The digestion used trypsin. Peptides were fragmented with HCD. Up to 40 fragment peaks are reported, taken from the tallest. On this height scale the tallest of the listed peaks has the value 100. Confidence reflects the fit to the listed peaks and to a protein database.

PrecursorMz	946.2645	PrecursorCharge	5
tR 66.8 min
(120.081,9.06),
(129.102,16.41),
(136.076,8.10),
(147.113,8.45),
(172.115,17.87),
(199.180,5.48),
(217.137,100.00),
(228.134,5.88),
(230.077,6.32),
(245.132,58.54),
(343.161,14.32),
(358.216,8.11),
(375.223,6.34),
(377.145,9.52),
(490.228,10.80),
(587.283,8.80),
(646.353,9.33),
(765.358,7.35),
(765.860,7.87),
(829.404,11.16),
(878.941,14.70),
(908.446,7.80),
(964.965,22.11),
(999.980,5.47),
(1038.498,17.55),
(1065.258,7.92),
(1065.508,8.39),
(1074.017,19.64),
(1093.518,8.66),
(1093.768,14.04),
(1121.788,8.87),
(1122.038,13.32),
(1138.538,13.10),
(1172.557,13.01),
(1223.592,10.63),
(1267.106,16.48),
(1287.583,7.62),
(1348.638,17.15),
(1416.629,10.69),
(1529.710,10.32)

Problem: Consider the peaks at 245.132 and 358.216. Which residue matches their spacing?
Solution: They sit 113.084 apart, and that matches leucine or isoleucine (L/I) (residue mass 113.084).

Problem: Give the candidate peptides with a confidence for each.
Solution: MLLNDFLNDQNRDKNSIYSGLEAFGDVKLEDTYFDRDVEK
ID confidence: 99%

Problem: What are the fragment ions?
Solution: F immonium (120.081), y1-H2O (129.102), Y immonium (136.076), y1 (147.113), a2 (217.137), int. LN (228.134), int. ND (230.077), b2 (245.132), int. LND (343.161), b3 (358.216), y3 (375.223), int. NDF (377.145), int. LNDF (490.228), b5 (587.283), y5 (646.353), y12++ (765.358), y12++ iso1 (765.860), y13++ (829.404), y14++ (878.941), y7 (908.446), y16++ (964.965), y17++ (1038.498), y18-NH3++ (1065.508), y18++ (1074.017), y19++ (1138.538), y9 (1172.557), y21++ (1223.592), y22++ (1267.106), y10 (1287.583), y23++ (1348.638), y11 (1416.629), y12 (1529.710)

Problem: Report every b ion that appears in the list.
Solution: b2, b3 and b5.

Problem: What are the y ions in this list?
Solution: y1, y3, y5, y7, y9, y10, y11, y12, y13, y14, y16, y17, y18, y19, y21, y22 and y23.